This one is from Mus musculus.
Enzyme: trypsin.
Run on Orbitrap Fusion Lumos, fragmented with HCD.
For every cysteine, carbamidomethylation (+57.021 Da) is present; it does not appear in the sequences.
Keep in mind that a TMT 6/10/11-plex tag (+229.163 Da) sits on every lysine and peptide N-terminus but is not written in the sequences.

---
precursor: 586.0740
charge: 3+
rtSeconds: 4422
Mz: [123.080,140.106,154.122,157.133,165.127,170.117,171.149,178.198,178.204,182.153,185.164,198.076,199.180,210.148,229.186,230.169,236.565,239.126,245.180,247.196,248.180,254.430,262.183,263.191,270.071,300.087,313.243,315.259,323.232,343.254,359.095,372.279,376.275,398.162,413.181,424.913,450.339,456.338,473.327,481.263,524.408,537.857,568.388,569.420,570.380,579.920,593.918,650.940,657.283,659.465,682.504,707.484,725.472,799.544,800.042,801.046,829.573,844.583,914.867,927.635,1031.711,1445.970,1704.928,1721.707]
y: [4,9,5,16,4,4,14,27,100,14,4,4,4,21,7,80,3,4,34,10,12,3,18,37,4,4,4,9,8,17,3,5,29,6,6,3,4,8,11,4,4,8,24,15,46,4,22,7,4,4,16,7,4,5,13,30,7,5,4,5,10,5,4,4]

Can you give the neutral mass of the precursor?
1755.200 Da, which is the difference m/z − 1.00728 multiplied by 3.

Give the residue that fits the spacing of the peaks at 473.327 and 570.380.
The separation is 97.053, consistent with proline (P) at residue mass 97.053.

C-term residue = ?
Lysine [K].

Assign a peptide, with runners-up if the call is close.
ILLLFKPPK - 99%

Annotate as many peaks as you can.
230.169 whole tag, 315.259 a1, 343.254 b1, 376.275 y1, 456.338 b2, 473.327 y2, 537.857 y5^2, 569.420 b3, 570.380 y3, 593.918 b6^2, 650.940 y7^2, 682.504 b4, 707.484 y8^2, 829.573 b5, 927.635 y4

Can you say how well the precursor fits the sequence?
Since the calculated m/z is 586.0738, the error works out to +0.4 ppm.

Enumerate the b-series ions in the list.
b1, b2, b3, b4, b5 and b6.

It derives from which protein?
Band 3 anion transport protein (Slc4a1, P04919), residues 827 to 835.